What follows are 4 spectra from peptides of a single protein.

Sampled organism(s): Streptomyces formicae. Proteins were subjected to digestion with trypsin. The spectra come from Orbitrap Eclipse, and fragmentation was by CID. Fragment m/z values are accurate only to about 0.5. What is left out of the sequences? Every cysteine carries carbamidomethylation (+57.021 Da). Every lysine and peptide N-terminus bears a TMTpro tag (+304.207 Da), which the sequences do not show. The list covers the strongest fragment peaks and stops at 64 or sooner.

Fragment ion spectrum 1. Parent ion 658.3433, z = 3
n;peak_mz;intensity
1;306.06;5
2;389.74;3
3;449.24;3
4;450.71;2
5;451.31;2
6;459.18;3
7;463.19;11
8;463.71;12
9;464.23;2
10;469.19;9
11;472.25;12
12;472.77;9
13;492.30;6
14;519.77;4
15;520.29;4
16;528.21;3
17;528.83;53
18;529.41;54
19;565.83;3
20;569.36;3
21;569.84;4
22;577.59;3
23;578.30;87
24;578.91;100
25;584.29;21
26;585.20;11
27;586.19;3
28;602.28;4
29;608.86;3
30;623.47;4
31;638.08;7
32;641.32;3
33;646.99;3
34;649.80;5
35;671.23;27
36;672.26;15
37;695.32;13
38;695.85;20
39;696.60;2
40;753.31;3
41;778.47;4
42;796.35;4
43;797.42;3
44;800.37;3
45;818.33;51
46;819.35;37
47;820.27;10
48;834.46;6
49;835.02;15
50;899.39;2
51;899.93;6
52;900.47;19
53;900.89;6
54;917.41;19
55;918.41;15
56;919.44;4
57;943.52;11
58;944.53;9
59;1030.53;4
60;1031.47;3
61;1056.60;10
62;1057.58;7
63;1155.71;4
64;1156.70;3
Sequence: IYGGTFLVFSDYMR
Confidence: firm, 99%
Could also be: none found
Peak assignments:
ion	m/z
y2	306.06
y3	469.19
y4	584.29
y5	671.23
y6	818.33
y7	917.41
y7 2+	459.18
y8	1030.53
b5	796.35
b6	943.52
b6 2+	472.25
b7	1056.60
b7 2+	528.83
b8	1155.71
b8 2+	578.30
b10 2+	695.85
b12 2+	834.46
b13 2+	899.93
y6-H2O	800.37
y7-H2O	899.39
b7-H2O 2+	519.77
b8-H2O 2+	569.36
y5 M+1	672.26
b7 M+1	1057.58
b8 M+1	1156.70

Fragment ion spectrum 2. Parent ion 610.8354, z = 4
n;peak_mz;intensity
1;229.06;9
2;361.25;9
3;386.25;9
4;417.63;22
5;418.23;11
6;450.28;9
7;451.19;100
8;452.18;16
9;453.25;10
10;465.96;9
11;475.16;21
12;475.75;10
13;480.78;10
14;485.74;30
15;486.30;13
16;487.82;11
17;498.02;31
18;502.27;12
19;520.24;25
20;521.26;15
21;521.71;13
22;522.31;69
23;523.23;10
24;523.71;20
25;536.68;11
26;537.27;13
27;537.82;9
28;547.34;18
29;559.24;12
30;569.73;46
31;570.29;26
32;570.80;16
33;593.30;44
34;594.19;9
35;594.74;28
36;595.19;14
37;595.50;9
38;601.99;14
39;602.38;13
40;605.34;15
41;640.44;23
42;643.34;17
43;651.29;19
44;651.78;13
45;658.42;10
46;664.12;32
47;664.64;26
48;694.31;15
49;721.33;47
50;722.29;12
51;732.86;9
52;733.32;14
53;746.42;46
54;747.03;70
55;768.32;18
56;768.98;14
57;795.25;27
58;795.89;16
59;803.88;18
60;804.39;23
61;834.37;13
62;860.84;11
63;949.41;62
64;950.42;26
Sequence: EDGDLDPAALYAAIQAAK
Confidence: firm, 99%
Could also be: none found
Peak assignments:
ion	m/z
y1	451.19
y2	522.31
y3	593.30
y8 2+	570.29
y12 2+	746.42
b5	834.37
b6	949.41
b9 2+	594.74
b10 2+	651.29
b11 2+	732.86
b12 2+	768.32
y4 2+ or b4 2+	361.25
y4 or b4	721.33
y13 2+ or b13 2+	803.88
b14 2+ or y14 2+	860.84
y1 M+1	452.18
y2 M+1	523.23
y3 M+1	594.19
b6 M+1	950.42

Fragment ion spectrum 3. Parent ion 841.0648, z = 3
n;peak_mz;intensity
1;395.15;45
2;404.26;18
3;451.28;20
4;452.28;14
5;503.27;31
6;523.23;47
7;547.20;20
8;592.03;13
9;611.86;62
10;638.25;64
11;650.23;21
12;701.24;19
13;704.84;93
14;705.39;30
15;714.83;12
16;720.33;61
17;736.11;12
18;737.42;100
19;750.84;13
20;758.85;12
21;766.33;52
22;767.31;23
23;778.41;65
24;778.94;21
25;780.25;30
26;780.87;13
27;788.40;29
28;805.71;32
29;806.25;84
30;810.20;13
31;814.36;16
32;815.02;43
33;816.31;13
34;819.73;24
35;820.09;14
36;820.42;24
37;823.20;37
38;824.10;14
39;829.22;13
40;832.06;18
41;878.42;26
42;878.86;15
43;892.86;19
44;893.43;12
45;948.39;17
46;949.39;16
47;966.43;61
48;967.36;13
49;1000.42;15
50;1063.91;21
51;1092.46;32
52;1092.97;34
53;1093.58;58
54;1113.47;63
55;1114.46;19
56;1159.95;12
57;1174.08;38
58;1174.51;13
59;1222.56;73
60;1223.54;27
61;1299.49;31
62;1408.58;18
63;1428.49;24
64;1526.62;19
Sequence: VVSM[Oxidation]PCVEWFEAQDQGYR
Confidence: firm, 99%
Could also be: none found
Peak assignments:
ion	m/z
y3	395.15
y4	523.23
y5	638.25
y6	766.33
y8	966.43
y9	1113.47
y10	1299.49
y10 2+	650.23
y11	1428.49
y11 2+	714.83
y14 2+	892.86
b1	404.26
b2	503.27
b4	737.42
b7	1093.58
b8	1222.56
b9	1408.58
b9 2+	704.84
b10 2+	778.41
b12 2+	878.42
b14 2+	1000.42
b15 2+	1063.91
b16 2+	1092.97
b17 2+	1174.08
y7-NH3	820.42
y8-H2O	948.39
y6 M+1	767.31
y8 M+1	967.36
y9 M+1	1114.46
b8 M+1	1223.54

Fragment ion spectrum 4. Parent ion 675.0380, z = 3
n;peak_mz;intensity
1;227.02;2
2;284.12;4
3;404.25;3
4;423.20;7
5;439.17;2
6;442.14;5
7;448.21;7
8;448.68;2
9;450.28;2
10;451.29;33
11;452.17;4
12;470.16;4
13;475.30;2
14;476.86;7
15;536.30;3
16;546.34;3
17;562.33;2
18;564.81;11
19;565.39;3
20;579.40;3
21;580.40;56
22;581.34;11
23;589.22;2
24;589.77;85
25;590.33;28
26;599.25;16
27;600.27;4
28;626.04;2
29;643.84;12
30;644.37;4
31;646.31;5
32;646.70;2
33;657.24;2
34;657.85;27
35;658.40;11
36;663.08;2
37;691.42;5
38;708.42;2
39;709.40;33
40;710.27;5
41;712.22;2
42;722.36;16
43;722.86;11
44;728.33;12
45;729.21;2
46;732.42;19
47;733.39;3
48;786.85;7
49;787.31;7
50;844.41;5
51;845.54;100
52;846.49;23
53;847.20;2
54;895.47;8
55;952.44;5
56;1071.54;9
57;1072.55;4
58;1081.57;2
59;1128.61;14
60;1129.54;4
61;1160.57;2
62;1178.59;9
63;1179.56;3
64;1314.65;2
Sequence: VAAGELPEGWEEK
Confidence: firm, 99%
Could also be: none found
Peak assignments:
ion	m/z
y1	451.29
y2	580.40
y3	709.40
y4	895.47
y4 2+	448.21
y5	952.44
y5 2+	476.86
y6	1081.57
y7	1178.59
y7 2+	589.77
y8 2+	646.31
b1	404.25
b2	475.30
b3	546.34
b5	732.42
b6	845.54
b6 2+	423.20
b8	1071.54
b8 2+	536.30
b9	1128.61
b9 2+	564.81
b10	1314.65
b10 2+	657.85
b11 2+	722.36
b12 2+	786.85
y2-H2O	562.33
y3-H2O	691.42
y1 M+1	452.17
y2 M+1	581.34
y3 M+1	710.27
b5 M+1	733.39
b6 M+1	846.49
b8 M+1	1072.55
b9 M+1	1129.54
y7 M+1	1179.56

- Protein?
  Transketolase (KY5_1859, A0A291Q5W8).

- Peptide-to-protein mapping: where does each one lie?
  EDGDLDPAALYAAIQAAK (234-251), VAAGELPEGWEEK (349-361), IYGGTFLVFSDYMR (453-466), VVSMPCVEWFEAQDQGYR (607-624).

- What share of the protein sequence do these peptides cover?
  The protein has 695 residues and they cover 63 of them (9%).